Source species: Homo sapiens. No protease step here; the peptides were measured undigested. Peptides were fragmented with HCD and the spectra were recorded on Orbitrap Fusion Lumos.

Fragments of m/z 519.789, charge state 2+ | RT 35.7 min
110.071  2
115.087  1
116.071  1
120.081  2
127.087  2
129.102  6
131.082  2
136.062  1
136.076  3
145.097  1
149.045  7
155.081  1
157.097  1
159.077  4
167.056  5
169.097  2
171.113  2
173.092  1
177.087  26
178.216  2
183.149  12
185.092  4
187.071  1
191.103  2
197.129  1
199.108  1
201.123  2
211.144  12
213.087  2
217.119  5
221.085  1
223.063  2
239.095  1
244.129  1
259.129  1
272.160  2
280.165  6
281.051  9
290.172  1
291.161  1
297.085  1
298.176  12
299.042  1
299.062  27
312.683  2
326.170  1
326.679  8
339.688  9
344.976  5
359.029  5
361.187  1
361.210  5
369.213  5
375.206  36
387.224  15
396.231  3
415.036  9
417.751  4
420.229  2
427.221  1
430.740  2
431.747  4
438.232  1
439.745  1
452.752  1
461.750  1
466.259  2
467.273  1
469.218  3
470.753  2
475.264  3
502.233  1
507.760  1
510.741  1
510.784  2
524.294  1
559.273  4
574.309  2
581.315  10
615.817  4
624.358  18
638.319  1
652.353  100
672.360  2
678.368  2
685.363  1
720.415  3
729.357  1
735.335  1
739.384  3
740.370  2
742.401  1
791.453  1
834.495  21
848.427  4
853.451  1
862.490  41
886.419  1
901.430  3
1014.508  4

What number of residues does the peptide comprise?
Number of residues: 12.

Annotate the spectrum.
177.09 [y2], 290.17 [y3], 387.22 [y4], 169.10 [b2], 396.23 [b4], 467.27 [b5], 524.29 [b6], 581.32 [b7], 291.16 [b7^2+], 652.35 [b8], 326.68 [b8^2+], 375.21 [b9^2+], 862.49 [b10], 431.75 [b10^2+], 475.26 [b11^2+], 159.08 [y2-18], 272.16 [y3-18], 369.21 [y4-18], 853.45 [y10-17], 466.26 [b11-18^2+], 624.36 [a8], 834.50 [a10], 510.78 [precursor-18^2+], 183.15 [internal-PL-28], 201.12 [internal-LS], 211.14 [internal-PL], 280.17 [internal-PLS-18], 298.18 [internal-PLS]

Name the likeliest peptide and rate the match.
1. APRAAGGAPLSA | near certain, 99%